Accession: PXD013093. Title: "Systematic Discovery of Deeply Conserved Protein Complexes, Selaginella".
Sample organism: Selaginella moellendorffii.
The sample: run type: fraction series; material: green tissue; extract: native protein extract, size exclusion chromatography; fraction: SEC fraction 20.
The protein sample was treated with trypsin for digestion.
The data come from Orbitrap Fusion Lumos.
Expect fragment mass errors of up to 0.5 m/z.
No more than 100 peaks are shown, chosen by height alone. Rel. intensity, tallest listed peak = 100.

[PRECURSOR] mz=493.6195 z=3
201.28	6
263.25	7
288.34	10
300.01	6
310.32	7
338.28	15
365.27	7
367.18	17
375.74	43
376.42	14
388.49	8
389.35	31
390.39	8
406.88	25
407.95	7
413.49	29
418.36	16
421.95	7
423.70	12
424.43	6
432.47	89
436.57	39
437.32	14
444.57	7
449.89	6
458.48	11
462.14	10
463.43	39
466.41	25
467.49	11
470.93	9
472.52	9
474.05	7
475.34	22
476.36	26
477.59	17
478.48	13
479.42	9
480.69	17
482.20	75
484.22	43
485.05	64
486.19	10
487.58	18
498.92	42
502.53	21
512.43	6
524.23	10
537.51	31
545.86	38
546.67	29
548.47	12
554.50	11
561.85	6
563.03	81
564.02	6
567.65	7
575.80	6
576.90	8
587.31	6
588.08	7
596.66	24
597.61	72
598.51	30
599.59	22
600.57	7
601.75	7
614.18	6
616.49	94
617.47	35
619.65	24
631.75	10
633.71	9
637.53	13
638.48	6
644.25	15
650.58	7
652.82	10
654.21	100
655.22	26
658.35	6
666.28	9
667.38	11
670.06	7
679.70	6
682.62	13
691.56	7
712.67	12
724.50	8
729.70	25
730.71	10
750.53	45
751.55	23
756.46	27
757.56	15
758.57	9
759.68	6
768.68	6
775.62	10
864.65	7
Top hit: NHVASQLLNLTLR (near certain)
Mods: none | Chemical formula: C64H111N21O19 | Monoisotopic mass: 1477.8365 Da | Precursor neutral mass: 1477.837 Da | Order taken from the database: N1-Q6, L12-R13
Fragment matches: 288.34 (y(2)); 365.27 (y(6)^2); 375.74 (b(7)^2); 389.35 (y(3)); 390.39 (y(3)+i); 421.95 (y(7)^2); 432.47 (b(8)^2); 502.53 (y(4)); 545.86 (b(10)^2); 596.66 (b(11)^2); 616.49 (y(5)); 617.47 (y(5)+i); 637.53 (b(6)); 638.48 (b(6)+i); 729.70 (y(6)); 730.71 (y(6)+i); 750.53 (b(7)); 751.55 (b(7)+i)